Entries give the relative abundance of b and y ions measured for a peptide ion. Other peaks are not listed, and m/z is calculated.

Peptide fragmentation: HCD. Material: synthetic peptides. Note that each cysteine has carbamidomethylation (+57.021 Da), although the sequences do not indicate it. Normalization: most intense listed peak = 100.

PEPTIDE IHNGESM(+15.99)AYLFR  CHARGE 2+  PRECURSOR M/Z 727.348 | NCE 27
• 175.119 6.0 [y1]
• 251.150 95.0 [b2]
• 322.187 5.0 [y2]
• 365.193 20.0 [b3]
• 422.215 2.0 [b4]
• 435.271 5.0 [y3]
• 551.257 8.0 [b5]
• 598.335 3.0 [y4]
• 602.277 2.0 [y10++]
• 638.289 2.0 [b6]
• 669.372 4.0 [y5]
• 670.806 100.0 [y11++]
• 785.325 1.0 [b7]
• 816.407 2.0 [y6]
• 856.362 2.0 [b8]
• 903.439 12.0 [y7]
• 1019.425 3.0 [b9]
• 1032.482 4.0 [y8]
• 1089.503 25.0 [y9]
• 1132.509 3.0 [b10]
• 1203.546 91.0 [y10]
• 1279.578 2.0 [b11]

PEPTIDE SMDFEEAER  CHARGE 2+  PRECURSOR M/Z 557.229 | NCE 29
• 175.119 5.0 [y1]
• 219.080 21.0 [b2]
• 304.162 2.0 [y2]
• 334.107 22.0 [b3]
• 375.199 8.0 [y3]
• 481.175 1.0 [b4]
• 504.241 17.0 [y4]
• 513.714 1.0 [y8++]
• 633.284 27.0 [y5]
• 780.352 34.0 [y6]
• 895.379 100.0 [y7]
• 1026.420 1.0 [y8]

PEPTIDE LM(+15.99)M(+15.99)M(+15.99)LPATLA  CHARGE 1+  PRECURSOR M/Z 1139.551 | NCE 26
• 261.127 4.0 [b2]
• 408.162 31.0 [b3]
• 472.277 38.0 [y5]
• 555.198 75.0 [b4]
• 585.361 11.0 [y6]
• 668.282 100.0 [b5]
• 732.396 2.0 [y7]
• 765.334 4.0 [b6]
• 836.371 20.0 [b7]
• 879.431 6.0 [y8]
• 937.419 25.0 [b8]
• 1050.503 23.0 [b9]

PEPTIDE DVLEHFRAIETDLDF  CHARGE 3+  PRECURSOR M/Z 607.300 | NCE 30
• 166.086 91.0 [y1]
• 215.103 14.0 [b2]
• 281.113 23.0 [y2]
• 328.187 8.0 [b3]
• 484.751 7.0 [b8++]
• 541.293 6.0 [b9++]
• 594.288 6.0 [b5]
• 605.814 18.0 [b10++]
• 656.338 9.0 [b11++]
• 713.852 100.0 [b12++]
• 770.394 13.0 [b13++]
• 827.907 56.0 [b14++]
• 1081.579 5.0 [b9]
• 1210.621 4.0 [b10]
• 1426.696 4.0 [b12]

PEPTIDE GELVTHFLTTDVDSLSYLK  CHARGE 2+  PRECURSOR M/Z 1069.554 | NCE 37
• 147.113 71.0 [y1]
• 187.071 54.0 [b2]
• 260.197 56.0 [y2]
• 300.155 100.0 [b3]
• 423.260 23.0 [y3]
• 500.271 21.0 [b5]
• 510.292 51.0 [y4]
• 637.330 35.0 [b6]
• 710.408 35.0 [y6]
• 784.399 76.0 [b7]
• 825.435 27.0 [y7]
• 897.483 61.0 [b8]
• 998.531 22.0 [b9]
• 1214.605 35.0 [b11]
• 1241.626 47.0 [y11]
• 1354.710 29.0 [y12]
• 1501.778 31.0 [y13]

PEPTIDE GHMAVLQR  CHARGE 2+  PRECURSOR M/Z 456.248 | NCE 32
• 175.119 14.0 [y1]
• 195.088 92.0 [b2]
• 303.178 4.0 [y2]
• 326.128 19.0 [b3]
• 397.165 6.0 [b4]
• 416.262 8.0 [y3]
• 427.737 10.0 [y7++]
• 496.234 2.0 [b5]
• 515.330 16.0 [y4]
• 586.367 55.0 [y5]
• 717.408 100.0 [y6]

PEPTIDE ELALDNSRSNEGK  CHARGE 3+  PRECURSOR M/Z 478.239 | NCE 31
• 147.113 6.0 [y1]
• 204.134 20.0 [y2]
• 243.134 5.0 [b2]
• 333.177 1.0 [y3]
• 389.196 3.0 [y7++]
• 446.218 29.0 [y8++]
• 447.220 2.0 [y4]
• 503.731 100.0 [y9++]
• 534.252 2.0 [y5]
• 560.273 69.0 [y10++]
• 595.792 81.0 [y11++]
• 652.334 4.0 [y12++]
• 690.353 1.0 [y6]
• 777.385 3.0 [y7]
• 891.428 3.0 [y8]
• 1006.455 8.0 [y9]

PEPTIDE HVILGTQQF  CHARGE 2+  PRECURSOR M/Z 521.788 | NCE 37
• 166.086 100.0 [y1]
• 237.135 90.0 [b2]
• 260.666 5.0 [b5++]
• 294.145 8.0 [y2]
• 350.219 77.0 [b3]
• 463.303 34.0 [b4]
• 520.324 43.0 [b5]
• 621.372 13.0 [b6]
• 749.430 14.0 [b7]
• 877.489 8.0 [b8]